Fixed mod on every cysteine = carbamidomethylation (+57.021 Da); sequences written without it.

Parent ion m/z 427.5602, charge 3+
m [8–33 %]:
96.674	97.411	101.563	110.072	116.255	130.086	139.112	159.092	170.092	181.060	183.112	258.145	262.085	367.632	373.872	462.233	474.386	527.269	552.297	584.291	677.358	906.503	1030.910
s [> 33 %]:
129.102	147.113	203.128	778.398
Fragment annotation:
y1 147.113
y3 462.233
y5 677.358
y6 778.398
y7 906.503
y8 2+ 527.269
y9 2+ 584.291
y1-H2O 129.102
y1-NH3 130.086
y2-H2O 258.145
imm. W 159.092
Proposed peptide: LNM(ox)KTSKWEK (99%)
Mods: oxidation on M3; Mass error: -0.5 ppm; Matched intensity: 55%; Residues whose order the peaks leave open: S6-K7, W8-E9

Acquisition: Digest: trypsin. Precursors were fragmented using HCD; instrument: Q Exactive.